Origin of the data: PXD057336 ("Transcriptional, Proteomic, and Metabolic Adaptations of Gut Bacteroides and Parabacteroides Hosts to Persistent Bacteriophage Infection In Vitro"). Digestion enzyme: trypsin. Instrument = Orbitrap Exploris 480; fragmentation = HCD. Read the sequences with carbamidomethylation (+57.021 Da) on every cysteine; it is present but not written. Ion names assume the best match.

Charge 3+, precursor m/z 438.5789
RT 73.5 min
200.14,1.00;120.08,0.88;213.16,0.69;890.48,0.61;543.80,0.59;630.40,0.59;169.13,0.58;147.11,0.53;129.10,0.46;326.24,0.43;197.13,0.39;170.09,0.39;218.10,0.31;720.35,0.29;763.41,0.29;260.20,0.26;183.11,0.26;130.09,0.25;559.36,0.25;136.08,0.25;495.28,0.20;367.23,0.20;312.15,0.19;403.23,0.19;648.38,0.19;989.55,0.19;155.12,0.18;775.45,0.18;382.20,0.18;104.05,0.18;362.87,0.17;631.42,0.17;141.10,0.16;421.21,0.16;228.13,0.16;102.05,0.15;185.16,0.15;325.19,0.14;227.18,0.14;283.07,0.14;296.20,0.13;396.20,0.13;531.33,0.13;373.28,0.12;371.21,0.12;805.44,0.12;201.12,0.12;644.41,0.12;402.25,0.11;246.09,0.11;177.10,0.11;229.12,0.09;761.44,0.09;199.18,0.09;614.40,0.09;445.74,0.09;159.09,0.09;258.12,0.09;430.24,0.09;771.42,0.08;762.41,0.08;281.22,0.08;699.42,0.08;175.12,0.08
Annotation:
104.05  immonium M
129.10  y1-H2O
130.09  y1-NH3
147.11  y1
200.14  a2
228.13  b2
260.20  y2
312.15  internal PVD
325.19  b3
362.87  y9+++
445.74  y7++
495.28  y8++
531.33  y4
543.80  y9++
644.41  y5
775.45  y6
890.48  y7
989.55  y8
Leading candidate: NLPVDMIDRLK 99%
Modified residues: none; Calculated mass: 1312.7173 Da; Precursor mass error: -1.9 ppm; Share of listed intensity explained: 36%; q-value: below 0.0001; Measured neutral mass: 1312.715 Da; Order not fixed by the main ion series: N1-L2, D8-R9